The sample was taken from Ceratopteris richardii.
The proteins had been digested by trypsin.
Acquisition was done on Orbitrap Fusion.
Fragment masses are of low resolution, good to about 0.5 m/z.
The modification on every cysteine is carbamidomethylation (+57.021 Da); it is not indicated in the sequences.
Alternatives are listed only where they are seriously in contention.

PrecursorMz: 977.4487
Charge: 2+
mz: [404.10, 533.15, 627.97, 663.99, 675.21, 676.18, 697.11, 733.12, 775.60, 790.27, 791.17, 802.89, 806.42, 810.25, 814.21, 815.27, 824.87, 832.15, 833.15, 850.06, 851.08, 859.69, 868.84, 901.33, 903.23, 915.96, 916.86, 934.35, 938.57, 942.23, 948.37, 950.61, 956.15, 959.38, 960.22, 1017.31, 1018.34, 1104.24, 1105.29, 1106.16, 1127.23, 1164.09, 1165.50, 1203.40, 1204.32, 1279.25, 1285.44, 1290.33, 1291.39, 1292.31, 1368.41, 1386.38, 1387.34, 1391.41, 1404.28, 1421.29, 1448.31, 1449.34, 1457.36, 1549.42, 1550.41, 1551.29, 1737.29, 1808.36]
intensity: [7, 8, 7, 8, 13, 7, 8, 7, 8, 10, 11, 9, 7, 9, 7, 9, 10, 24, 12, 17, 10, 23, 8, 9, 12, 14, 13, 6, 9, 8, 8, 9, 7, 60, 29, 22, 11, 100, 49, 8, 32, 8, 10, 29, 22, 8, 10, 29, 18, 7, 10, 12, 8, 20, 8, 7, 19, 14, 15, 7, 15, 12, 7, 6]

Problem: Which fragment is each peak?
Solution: 404.10 = y3 +WAK, 533.15 = y4 +E, 675.21 = y6 +AA, 790.27 = y7 +D, 903.23 = y8 +L, 1017.31 = y9 +N, 1104.24 = y10 +S, 1203.40 = y11 +V, 1290.33 = y12 +S, 1391.41 = y13 +T, 1549.42 = y15 +TG, 663.99 = b7, 850.06 = b9 +SV, 1279.25 = b13, 1421.29 = b15 +AA, 1550.41 = b16 +E, 733.12 = b8-18, 832.15 = b9-18, 1404.28 = b15-17, 676.18 = y6 13C, 833.15 = b9-18 13C, 851.08 = b9 13C, 1018.34 = y9 13C, 1105.29 = y10 13C, 1204.32 = y11 13C, 1291.39 = y12 13C, 1551.29 = b16 13C

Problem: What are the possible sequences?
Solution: SMADTGTSVSNLDAAEWAK
Confidence: firm

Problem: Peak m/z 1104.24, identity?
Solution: The ion y10 gives the peak at m/z 1104.24; it corresponds to the last 10 residues (SNLDAAEWAK), charge 1+.

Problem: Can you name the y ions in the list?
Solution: y3, y4, y6, y7, y8, y9, y10, y11, y12, y13 and y15.

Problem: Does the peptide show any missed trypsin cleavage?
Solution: None were missed.

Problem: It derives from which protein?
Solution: Lactoylglutathione lyase (KP509_04G088800, A0A8T2V280), residues 83 to 101.